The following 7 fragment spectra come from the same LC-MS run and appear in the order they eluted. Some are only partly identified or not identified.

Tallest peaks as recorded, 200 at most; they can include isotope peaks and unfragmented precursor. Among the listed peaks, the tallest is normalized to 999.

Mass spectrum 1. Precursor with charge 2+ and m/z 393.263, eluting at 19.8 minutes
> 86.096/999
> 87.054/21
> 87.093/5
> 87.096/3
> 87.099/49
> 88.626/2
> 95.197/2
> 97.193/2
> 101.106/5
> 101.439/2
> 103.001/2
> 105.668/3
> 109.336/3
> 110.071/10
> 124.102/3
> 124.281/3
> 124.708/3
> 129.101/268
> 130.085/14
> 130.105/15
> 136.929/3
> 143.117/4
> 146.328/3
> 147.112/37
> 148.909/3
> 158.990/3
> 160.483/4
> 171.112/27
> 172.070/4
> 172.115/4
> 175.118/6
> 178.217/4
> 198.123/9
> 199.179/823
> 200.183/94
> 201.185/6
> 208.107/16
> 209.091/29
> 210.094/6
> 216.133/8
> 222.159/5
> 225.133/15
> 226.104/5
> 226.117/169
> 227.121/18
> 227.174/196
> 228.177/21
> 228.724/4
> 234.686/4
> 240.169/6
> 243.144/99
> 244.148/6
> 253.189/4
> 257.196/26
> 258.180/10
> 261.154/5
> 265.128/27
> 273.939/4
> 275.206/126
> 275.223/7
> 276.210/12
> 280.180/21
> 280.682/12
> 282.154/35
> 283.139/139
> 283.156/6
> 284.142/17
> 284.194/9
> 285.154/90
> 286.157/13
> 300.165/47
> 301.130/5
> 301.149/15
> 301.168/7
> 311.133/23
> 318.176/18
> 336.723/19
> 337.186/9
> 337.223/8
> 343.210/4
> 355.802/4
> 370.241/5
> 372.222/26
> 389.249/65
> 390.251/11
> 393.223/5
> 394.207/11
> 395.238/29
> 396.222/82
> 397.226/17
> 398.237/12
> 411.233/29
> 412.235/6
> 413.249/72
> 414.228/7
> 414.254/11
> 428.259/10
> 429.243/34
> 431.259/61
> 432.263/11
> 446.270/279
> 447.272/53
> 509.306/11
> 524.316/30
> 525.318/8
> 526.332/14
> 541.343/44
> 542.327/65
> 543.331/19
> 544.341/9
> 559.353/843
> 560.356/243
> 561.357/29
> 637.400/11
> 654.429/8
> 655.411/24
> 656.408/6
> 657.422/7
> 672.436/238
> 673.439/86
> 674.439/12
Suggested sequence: IILGNKK
Certainty: 95%
Identified fragments: Imm-L/I at 86.096, Imm-N at 87.054, Imm-K at 101.106, y1-H2O at 129.101, y1-NH3 at 130.085, y1-H2O isotope at 130.105, internal-LG-CO at 143.117, y1 at 147.112, internal-LG at 171.112, internal-GN at 172.070, internal-LG isotope at 172.115, a2 at 199.179, a2 isotope at 200.183, a2 2nd isotope at 201.185, b2 at 227.174, b2 isotope at 228.177, internal-NK at 243.144, internal-NK isotope at 244.148, y2-H2O at 257.196, y2-NH3 at 258.180, y2 at 275.206, y2 isotope at 276.210, y5++ at 280.180, y5++ isotope at 280.682, internal-ILG at 284.194, internal-LGN at 285.154, internal-LGN isotope at 286.157, internal-GNK at 300.165, internal-GNK isotope at 301.168, y6++ at 336.723, y6++ isotope at 337.223, y3-NH3 at 372.222, y3 at 389.249, y3 isotope at 390.251, internal-ILGN at 398.237, internal-LGNK at 413.249, internal-LGNK isotope at 414.254, y4-H2O at 428.259, y4-NH3 at 429.243, y4 at 446.270, y4 isotope at 447.272, y5-NH3 at 542.327, y5-NH3 isotope at 543.331, y5 at 559.353, y5 isotope at 560.356, y5 2nd isotope at 561.357, y6-NH3 at 655.411, y6-NH3 isotope at 656.408, y6 at 672.436, y6 isotope at 673.439, y6 2nd isotope at 674.439

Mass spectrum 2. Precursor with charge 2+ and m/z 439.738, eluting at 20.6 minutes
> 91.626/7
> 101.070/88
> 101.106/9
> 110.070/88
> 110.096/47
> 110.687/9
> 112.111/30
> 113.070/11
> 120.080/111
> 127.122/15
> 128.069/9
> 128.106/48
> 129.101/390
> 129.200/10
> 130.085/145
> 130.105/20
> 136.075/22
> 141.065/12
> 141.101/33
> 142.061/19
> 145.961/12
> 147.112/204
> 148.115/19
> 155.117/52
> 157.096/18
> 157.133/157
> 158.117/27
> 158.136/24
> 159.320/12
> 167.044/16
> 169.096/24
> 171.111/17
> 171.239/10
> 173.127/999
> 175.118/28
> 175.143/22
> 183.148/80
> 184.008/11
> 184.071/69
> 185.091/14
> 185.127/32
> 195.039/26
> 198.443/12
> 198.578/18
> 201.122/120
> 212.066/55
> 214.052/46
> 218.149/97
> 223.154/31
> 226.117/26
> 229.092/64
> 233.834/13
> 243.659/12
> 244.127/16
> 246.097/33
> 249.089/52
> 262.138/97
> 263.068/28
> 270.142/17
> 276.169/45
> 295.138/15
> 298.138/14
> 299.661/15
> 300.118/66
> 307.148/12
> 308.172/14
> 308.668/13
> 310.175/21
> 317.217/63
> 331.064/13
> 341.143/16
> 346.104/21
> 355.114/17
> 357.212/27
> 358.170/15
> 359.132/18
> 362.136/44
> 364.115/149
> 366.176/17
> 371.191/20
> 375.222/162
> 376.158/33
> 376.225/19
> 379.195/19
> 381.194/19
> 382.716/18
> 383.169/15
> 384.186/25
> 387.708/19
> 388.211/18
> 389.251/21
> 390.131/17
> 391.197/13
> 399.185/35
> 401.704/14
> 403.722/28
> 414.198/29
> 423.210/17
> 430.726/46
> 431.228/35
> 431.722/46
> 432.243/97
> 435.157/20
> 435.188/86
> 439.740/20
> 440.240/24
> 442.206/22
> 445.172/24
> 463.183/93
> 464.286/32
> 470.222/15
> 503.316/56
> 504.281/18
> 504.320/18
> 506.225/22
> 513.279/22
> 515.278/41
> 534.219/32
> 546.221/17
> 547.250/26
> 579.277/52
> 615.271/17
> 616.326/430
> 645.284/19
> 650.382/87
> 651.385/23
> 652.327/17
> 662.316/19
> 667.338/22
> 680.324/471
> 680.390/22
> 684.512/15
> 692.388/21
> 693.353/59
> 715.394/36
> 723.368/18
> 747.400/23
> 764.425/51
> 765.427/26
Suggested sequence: NNFKLDK
Certainty: 98%
Identified fragments: Imm-K at 101.106, Imm-F at 120.080, y1-H2O at 129.101, y1-NH3 at 130.085, y1-H2O isotope at 130.105, y1 at 147.112, y1 isotope at 148.115, b2-NH3 at 212.066, b2 at 229.092, y2-H2O at 244.127, y2 at 262.138, y3-H2O at 357.212, b6-NH3++ at 358.170, b3-NH3 at 359.132, y3 at 375.222, b3 at 376.158, y3 isotope at 376.225, y6++ at 382.716, precursor++ at 439.740, y4 at 503.316, y4 isotope at 504.320, y5 at 650.382, y5 isotope at 651.385, y6-NH3 at 747.400, y6 at 764.425, y6 isotope at 765.427

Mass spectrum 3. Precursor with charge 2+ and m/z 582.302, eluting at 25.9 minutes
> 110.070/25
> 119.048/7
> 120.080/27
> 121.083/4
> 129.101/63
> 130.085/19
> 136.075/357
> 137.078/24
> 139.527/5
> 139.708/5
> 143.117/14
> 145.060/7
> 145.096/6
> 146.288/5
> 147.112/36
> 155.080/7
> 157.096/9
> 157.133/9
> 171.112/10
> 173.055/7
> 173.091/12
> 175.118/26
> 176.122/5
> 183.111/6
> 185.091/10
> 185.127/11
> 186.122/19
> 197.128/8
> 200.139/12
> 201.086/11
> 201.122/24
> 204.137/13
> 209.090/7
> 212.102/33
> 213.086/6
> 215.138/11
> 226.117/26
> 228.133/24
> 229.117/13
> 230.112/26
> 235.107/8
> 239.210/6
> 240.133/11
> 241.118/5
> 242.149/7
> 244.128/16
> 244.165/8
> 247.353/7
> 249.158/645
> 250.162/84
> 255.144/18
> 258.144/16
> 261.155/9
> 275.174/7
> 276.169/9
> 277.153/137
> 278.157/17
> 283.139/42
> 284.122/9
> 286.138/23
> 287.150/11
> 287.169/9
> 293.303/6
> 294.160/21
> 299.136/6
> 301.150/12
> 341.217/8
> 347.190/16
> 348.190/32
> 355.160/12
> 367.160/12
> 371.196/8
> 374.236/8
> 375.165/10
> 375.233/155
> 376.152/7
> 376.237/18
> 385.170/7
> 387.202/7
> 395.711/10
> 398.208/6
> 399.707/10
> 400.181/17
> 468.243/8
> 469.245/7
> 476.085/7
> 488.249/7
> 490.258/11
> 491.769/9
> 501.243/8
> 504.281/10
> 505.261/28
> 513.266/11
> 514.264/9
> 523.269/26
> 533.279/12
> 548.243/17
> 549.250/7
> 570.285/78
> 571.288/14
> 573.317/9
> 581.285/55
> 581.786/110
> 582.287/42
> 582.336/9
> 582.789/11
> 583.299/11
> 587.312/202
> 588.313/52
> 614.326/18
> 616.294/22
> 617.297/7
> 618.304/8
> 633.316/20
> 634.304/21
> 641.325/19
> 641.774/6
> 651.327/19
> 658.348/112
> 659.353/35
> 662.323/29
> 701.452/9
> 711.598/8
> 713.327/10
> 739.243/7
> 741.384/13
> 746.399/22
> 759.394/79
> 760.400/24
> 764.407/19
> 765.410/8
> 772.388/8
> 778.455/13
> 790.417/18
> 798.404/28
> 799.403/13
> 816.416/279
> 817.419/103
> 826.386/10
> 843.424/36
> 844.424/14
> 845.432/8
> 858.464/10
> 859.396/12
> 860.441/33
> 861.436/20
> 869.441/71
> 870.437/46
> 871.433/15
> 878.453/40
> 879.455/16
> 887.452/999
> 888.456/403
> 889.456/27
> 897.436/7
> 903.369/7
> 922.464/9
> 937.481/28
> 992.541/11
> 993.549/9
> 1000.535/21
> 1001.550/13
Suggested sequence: unknown

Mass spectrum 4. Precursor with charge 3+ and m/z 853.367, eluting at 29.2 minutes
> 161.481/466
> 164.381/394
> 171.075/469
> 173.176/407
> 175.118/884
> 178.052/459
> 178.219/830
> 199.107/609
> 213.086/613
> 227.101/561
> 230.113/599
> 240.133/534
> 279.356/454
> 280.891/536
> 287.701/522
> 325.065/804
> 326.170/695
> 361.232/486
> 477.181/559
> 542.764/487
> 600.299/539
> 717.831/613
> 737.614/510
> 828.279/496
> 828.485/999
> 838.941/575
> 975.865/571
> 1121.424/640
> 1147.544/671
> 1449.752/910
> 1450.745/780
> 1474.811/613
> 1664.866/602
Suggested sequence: unassigned

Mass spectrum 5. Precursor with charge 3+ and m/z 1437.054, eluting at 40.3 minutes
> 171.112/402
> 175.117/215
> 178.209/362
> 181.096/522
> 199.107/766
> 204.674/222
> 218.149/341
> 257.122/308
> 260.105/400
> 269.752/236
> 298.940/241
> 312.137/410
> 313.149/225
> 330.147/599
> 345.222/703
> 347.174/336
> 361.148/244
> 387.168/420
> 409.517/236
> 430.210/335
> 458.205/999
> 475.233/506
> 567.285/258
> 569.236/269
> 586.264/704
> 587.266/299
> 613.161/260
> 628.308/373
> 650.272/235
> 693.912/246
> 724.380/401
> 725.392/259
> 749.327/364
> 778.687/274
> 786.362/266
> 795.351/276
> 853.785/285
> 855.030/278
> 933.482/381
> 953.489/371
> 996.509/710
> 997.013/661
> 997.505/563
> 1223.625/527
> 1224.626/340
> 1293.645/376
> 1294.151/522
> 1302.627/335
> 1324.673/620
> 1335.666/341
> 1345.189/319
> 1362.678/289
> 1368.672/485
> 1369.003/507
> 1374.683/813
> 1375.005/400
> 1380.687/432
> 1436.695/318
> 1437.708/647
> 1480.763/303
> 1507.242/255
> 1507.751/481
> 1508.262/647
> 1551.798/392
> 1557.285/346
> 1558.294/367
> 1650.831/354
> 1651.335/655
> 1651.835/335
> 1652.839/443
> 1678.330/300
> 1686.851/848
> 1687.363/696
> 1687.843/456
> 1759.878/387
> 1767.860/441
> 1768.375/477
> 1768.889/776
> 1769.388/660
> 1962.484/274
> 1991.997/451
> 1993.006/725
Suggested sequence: unassigned

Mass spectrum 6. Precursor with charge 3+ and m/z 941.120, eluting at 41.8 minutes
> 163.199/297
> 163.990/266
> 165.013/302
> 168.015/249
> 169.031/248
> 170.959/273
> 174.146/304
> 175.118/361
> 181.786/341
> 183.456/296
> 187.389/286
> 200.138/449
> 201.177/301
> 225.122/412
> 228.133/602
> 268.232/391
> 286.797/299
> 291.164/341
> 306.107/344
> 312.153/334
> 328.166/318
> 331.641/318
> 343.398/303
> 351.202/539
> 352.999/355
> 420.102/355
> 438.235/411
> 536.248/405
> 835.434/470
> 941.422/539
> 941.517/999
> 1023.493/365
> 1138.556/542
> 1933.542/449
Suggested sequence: no reliable match

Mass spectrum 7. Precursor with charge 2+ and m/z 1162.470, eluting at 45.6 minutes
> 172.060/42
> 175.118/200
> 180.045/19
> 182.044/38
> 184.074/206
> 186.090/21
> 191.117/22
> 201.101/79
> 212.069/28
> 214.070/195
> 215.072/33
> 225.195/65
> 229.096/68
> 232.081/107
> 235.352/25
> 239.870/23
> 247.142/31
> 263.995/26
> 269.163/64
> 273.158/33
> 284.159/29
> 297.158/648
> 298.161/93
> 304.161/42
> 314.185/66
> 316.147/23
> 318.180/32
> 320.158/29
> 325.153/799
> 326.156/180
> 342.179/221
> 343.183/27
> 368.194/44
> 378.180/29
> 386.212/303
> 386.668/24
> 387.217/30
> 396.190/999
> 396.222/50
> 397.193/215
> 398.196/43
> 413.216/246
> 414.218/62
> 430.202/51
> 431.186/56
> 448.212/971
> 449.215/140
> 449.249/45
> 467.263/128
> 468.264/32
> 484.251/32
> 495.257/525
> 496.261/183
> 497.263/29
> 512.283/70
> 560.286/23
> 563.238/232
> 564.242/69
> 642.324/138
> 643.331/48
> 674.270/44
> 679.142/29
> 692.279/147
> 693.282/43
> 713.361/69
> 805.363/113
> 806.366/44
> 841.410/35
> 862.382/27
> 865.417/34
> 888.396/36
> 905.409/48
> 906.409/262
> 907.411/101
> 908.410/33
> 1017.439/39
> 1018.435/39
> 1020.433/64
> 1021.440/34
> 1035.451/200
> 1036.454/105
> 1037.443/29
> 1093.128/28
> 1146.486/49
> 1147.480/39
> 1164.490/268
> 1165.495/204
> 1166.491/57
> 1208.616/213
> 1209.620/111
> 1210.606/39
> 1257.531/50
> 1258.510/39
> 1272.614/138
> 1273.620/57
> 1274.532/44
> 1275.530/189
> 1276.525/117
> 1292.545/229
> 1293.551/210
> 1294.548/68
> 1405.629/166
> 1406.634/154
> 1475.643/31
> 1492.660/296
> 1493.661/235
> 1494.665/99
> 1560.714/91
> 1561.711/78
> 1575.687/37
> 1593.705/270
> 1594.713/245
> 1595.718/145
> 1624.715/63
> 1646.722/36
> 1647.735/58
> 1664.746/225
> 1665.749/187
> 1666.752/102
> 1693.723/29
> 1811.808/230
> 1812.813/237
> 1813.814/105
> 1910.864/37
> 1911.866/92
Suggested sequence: unknown

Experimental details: Species of origin: Flavobacterium johnsoniae UW101. Experimental condition: strain: UW101; material: soluble fraction; extract: SDS-PAGE gel bands, trypsin digest. Cleaved with trypsin. MS/MS acquired on Orbitrap Fusion Lumos.